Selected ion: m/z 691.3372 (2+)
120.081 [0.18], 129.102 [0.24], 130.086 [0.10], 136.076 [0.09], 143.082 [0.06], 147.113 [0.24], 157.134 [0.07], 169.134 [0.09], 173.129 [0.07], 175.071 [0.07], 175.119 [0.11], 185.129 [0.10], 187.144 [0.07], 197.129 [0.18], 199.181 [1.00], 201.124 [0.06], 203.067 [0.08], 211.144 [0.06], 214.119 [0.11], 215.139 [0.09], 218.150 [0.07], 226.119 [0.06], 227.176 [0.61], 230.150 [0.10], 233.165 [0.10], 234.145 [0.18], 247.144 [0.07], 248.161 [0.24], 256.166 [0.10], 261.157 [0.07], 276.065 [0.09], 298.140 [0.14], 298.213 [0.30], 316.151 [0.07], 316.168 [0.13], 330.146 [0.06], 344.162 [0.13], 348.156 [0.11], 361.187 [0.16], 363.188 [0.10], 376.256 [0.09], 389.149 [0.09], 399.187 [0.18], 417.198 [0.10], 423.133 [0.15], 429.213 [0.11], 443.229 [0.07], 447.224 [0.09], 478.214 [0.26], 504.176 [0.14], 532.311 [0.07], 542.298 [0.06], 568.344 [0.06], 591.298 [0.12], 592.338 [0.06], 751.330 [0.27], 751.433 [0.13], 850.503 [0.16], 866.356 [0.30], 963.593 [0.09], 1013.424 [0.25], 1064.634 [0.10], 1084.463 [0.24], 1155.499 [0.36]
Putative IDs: {"LLAAFDC(cam)IDDTK": "99%"}
Modified residues: carbamidomethylation on C7
Precursor error: +0.2 ppm
Intensity explained: 60%
Bond coverage: 10 of 11
From protein: Pumilio homolog 3 (PUM3, Q15397)
Species: Homo sapiens
Neutral mass: 1380.660 Da
Identified fragments: 120.081 imm. F; 129.102 y1-H2O; 130.086 y1-NH3; 143.082 internal AA; 147.113 y1; 157.134 internal LA-CO; 185.129 internal LA; 199.181 a2; 227.176 b2; 230.150 y2-H2O; 248.161 y2; 256.166 internal LAA; 276.065 internal DC(cam); 298.213 b3; 363.188 y3; 389.149 internal DC(cam)I; 423.133 internal FDC(cam); 478.214 y4; 504.176 internal DC(cam)ID; 591.298 y5; 751.330 y6; 866.356 y7; 1013.424 y8; 1084.463 y9; 1155.499 y10

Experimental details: Species: Homo sapiens. Recorded for this sample: clinical group: histologically normal; time: adult; material: monocytes; extract: basic reversed-phase peptide fractionation; method: basic reversed-phase fractionation, LTQ Orbitrap Elite; fraction: 24. The fragments were produced by HCD.